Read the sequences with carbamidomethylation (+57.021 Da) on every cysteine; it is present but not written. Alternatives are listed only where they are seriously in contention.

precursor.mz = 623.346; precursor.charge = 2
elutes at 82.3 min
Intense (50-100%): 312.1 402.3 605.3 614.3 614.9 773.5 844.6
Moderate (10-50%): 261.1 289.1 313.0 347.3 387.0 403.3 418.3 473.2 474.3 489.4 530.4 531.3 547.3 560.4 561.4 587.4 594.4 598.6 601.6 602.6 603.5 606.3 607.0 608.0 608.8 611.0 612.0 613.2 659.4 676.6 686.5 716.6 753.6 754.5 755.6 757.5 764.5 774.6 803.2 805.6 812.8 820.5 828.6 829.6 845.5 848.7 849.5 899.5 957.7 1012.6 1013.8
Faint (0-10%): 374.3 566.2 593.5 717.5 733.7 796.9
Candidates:
  AM[Oxidation]QAAKRANIR: high
Modifications: oxidation on M2
Monoisotopic mass: 1244.6772 Da
Share of listed intensity explained: 33%
Protein match: Splicing factor 3B subunit 6 (Sf3b6, A6HAJ3)
Location: 2-12
Measured neutral mass: 1244.677 Da
Order taken from the database: A1-Q3, K6-R7, N9-R11
Identified fragments: 402.3 -> y3 +NIR | 473.2 -> y4 +A | 757.5 -> y6 +KR | 828.6 -> y7 +A | 899.5 -> y8 +A | 347.3 -> b3 +AM[Oxidation]Q | 418.3 -> b4 +A | 489.4 -> b5 +A | 773.5 -> b7 +KR | 844.6 -> b8 +A | 614.3 -> p-18^2+ | 403.3 -> y3 isotope | 474.3 -> y4 isotope | 774.6 -> b7 isotope | 845.5 -> b8 isotope

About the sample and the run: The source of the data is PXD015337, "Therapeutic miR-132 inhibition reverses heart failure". Sample organism: Rattus norvegicus. Conditions of this sample: material: neonatal rat cardiomyocytes, membrane protein fraction. Enzymatic digestion was performed using trypsin. Run on Orbitrap Fusion Lumos. Fragment tolerance: 0.5 m/z.